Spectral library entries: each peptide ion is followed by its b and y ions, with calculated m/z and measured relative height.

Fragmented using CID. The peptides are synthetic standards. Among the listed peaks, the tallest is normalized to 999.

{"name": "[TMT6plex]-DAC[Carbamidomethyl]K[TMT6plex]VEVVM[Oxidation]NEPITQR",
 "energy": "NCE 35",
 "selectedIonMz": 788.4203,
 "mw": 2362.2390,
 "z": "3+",
 "mass_to_charge": [581.321,630.855,680.389,614.362,875.449,1103.551,517.309,743.405,345.197,502.745,666.335,753.907,857.448,980.518,1010.032],
 "intensity": [999,856,856,714,714,428,285,285,143,143,143,143,143,143,143],
 "assignment": ["b6++","b7++","b8++","y5","b11++","y9","y4","y6","b1","y8++","y11++","b9++","y7","b13++","y15++"]}

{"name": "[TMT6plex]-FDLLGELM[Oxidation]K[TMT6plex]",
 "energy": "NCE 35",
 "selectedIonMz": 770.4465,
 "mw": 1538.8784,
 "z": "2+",
 "mass_to_charge": [605.350,492.266,718.434,523.311,1048.627,904.498,822.459,377.239,636.395,1017.582,376.276,935.543,1163.654,1164.617,775.455,582.331],
 "intensity": [999,549,190,150,150,130,120,110,90,80,60,60,50,40,30,20],
 "assignment": ["b3","b2","b4","y2","y7","b6","y5","b1","y3","b7","y1","y6","y8","b8","b5","y8++"]}

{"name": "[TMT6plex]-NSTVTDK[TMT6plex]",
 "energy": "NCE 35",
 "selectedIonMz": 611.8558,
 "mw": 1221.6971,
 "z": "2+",
 "mass_to_charge": [376.276,847.436,592.350,532.293,631.361,691.419,879.498,792.466,344.213,431.245,491.303,732.409,440.253],
 "intensity": [999,849,260,230,180,170,170,140,130,130,110,70,20],
 "assignment": ["y1","b6","y3","b3","b4","y4","y6","y5","b1","b2","y2","b5","y6++"]}

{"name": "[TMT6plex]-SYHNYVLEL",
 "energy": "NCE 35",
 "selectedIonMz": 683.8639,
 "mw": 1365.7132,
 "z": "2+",
 "mass_to_charge": [618.317,553.795,497.253,447.719,617.324,993.499,366.187,894.431,1106.583,731.367,374.229,473.297,636.360,480.266],
 "intensity": [999,430,390,300,140,140,80,70,40,30,20,20,20,10],
 "assignment": ["b8++","b7++","b6++","b5++","b3","b6","b4++","b5","b7","b4","y3","y4","y5","b2"]}

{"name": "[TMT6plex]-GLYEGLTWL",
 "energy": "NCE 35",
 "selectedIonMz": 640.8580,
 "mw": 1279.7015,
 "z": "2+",
 "mass_to_charge": [963.535,862.487,318.181,419.229,563.339,589.334,692.382,718.377,881.440],
 "intensity": [999,683,368,315,158,105,105,105,105],
 "assignment": ["b7","b6","y2","y3","b3","y5","b4","y6","y7"]}

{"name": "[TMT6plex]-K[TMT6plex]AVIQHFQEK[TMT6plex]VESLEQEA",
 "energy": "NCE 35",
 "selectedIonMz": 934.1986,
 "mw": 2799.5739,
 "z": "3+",
 "mass_to_charge": [904.426,901.960,1063.141,998.676,1227.720,770.456,568.371,705.935,641.905,870.618,949.085,1163.198,833.430,1106.656,499.842,805.357,757.534,587.428,1135.735,676.315,1022.531,1107.584,1261.684,435.812,658.465,1390.726,1665.853,329.736,379.270,1282.804,1291.749,1518.785,347.156,589.283,965.989,1539.905],
 "intensity": [999,445,433,409,409,385,253,205,181,181,181,169,144,132,120,120,108,72,72,60,60,60,60,48,48,48,48,36,36,36,36,36,24,24,24,24],
 "assignment": ["y8","y13++","b12++","b5","b15++","b9++","b6++","b8++","b7++","b4","b10++","b14++","y12++","b13++","b5++","y7","b3","b1","b6","y6","y15++","y17++","y9","b4++","b2","y10","y12","b2++","b3++","b7","b16++","y11","y3","y5","y14++","b9"]}

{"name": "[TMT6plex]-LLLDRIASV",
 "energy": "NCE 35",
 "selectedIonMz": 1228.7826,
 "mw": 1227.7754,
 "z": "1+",
 "mass_to_charge": [545.341,684.449,1111.704,840.550,569.422,456.338,1024.672,953.635,886.536,660.367,773.452,343.254],
 "intensity": [999,549,330,300,140,130,130,80,70,40,40,10],
 "assignment": ["y5","b4","b8","b5","b3","b2","b7","b6","y8","y6","y7","b1"]}

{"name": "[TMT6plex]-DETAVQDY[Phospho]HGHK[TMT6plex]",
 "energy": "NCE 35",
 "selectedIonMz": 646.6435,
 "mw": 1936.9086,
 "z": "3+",
 "mass_to_charge": [475.726,570.356,513.335,988.478,376.276,713.298,575.287,745.393,597.269,684.787,781.827,533.239,345.197,474.240,354.211,873.452,1231.508,707.415,285.682,732.845,682.322,950.445,797.367,257.171,1065.472,1368.567,188.642],
 "intensity": [999,779,629,529,519,380,300,290,260,230,230,180,160,160,140,140,140,100,90,80,50,50,30,20,20,20,10],
 "assignment": ["y5++","y3","y2","b7","y1","b10++","b3","b5","y7++","b9++","b11++","y6++","b1","b2","y4++","b6","b8","y4","y3++","y10++","y9++","y5","y11++","y2++","y6","b9","y1++"]}

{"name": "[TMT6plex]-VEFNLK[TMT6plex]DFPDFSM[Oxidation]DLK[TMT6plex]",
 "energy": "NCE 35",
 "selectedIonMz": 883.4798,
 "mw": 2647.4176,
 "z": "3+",
 "mass_to_charge": [652.884,832.477,489.360,726.419,1080.540,985.523,1344.671,595.371,604.387,774.945,905.993,1197.602,376.276,458.281,949.509,1096.079,1160.600,1304.761],
 "intensity": [999,583,291,291,291,166,166,83,83,83,83,83,42,42,42,42,42,42],
 "assignment": ["b7++","b5","y2","b8++","b14++","y6","y9","b6++","y3","b9++","b11++","y8","y1","b2","b12++","y14++","y15++","b7"]}

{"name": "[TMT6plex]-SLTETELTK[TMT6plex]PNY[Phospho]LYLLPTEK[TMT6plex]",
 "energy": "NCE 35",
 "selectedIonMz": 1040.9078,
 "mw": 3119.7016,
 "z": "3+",
 "mass_to_charge": [1009.062,703.419,1015.037,1209.652,731.432,1153.110,1096.568,816.503,1104.599,1003.551,929.587,958.495,376.276,890.467,1092.650,1659.860,1116.128,1461.856,660.377,1231.173,836.980,505.318,531.334,1059.586,1562.807,430.286,606.366,761.424,830.433,1205.734,1448.764,779.958,317.202,546.829,1258.179,1295.695,1346.219],
 "intensity": [999,889,629,619,529,529,310,270,160,150,140,140,110,110,110,110,90,90,80,70,60,50,40,40,40,30,30,30,30,30,30,20,10,10,10,10,10],
 "assignment": ["y12++","y4","b13++","b16++","b9++","b15++","b14++","y5","b8","b7","y6","b12++","y1","b6","y7","y11","y14++","b9","b4","y16++","b11++","y2","b3","y13++","y10","b2","y3","b5","y11++","y8","y9","b10++","b1","y7++","b17++","y17++","y18++"]}

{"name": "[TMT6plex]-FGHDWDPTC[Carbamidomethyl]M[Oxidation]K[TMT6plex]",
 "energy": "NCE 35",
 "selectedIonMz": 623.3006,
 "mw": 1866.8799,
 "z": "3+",
 "mass_to_charge": [494.230,441.225,987.452,881.442,523.311,683.342,343.677,686.346,376.276,436.716,498.738,342.175,571.319,872.425,542.756,593.280,591.778,673.295,784.389,996.469,392.698,286.163,377.239,746.813,434.260],
 "intensity": [999,759,500,290,130,120,110,110,100,100,100,80,80,70,60,60,50,50,50,50,40,20,20,20,10],
 "assignment": ["b6++","y5++","b6","y5","y2","y3","b4++","b4","y1","b5++","y6++","y3++","b3","b5","b7++","b8++","y7++","b9++","y4","y6","y4++","b3++","b1","b10++","b2"]}

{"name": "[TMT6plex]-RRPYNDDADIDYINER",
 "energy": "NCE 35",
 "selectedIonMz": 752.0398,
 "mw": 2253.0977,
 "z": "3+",
 "mass_to_charge": [516.283,573.796,694.352,666.828,922.463,780.884,1108.527,1223.554,1040.500,723.370,1031.558,458.769,609.315,862.416,542.372,809.379,934.924,726.815,918.958,975.979,531.289,1037.490,304.162,386.271,401.748,418.204,669.794,271.690,554.767,612.281,802.489,856.874,1338.581],
 "intensity": [999,889,759,619,430,400,380,280,130,100,80,70,70,70,60,50,50,40,40,40,30,30,20,20,20,20,20,10,10,10,10,10,10],
 "assignment": ["b6++","b7++","y5","b9++","y7","b11++","y9","y10","b15++","b10++","b6","b5++","b8++","b12++","b2","y6","y15++","y12++","b13++","b14++","y4","y8","y2","b1","b4++","y3","y11++","b2++","y9++","y10++","b4","y14++","y11"]}

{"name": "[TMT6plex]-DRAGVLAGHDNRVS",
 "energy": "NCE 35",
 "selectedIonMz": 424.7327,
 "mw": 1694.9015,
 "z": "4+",
 "mass_to_charge": [485.288,590.289,369.547,407.889,475.262,364.178,456.777,399.211,497.937,451.244,345.197,392.688,251.153,375.532,530.960,445.904,562.794,572.335,553.817,598.313,611.331,356.525,534.283,728.425,784.370],
 "intensity": [999,420,290,250,250,210,180,160,140,110,50,50,40,40,40,30,30,30,20,20,20,10,10,10,10],
 "assignment": ["b8++","y5","b9+++","b10+++","y4","y6++","b7++","y12+++","b12+++","y13+++","b1","y7++","b2++","y11+++","b13+++","b11+++","y11++","b3","b9++","y12++","b10++","y10+++","y10++","b5","y7"]}